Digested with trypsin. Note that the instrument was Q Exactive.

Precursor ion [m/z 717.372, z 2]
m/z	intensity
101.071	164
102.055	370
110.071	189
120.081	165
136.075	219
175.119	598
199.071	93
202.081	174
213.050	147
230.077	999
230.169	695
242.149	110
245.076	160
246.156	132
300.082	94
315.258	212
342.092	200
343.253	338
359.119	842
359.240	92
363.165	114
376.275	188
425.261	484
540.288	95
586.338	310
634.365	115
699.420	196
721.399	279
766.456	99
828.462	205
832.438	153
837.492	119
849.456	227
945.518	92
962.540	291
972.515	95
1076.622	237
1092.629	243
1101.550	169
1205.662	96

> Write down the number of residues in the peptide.
Length: 12 residues.

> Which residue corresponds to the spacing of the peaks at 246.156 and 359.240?
The step is 113.084; leucine or isoleucine (L/I) has residue mass 113.084 and matches it.

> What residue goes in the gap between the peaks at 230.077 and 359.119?
Here the gap is 129.042, a match for glutamate (E) with its residue mass of 129.043.

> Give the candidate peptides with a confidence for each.
NDELLQSFQLAR
Confidence: high
Not ruled out: none close

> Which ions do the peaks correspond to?
mz,ion
230.077,b2
359.119,b3
175.119,y1
102.055,immonium E
962.540,y8
721.399,y6
849.456,y7
342.092,b3-NH3
202.081,a2
120.081,immonium F
101.071,immonium Q
245.076,int. DE
213.050,b2-NH3
246.156,y2
634.365,y5
363.165,int. QSF
242.149,int. LQ
945.518,y8-NH3
359.240,y3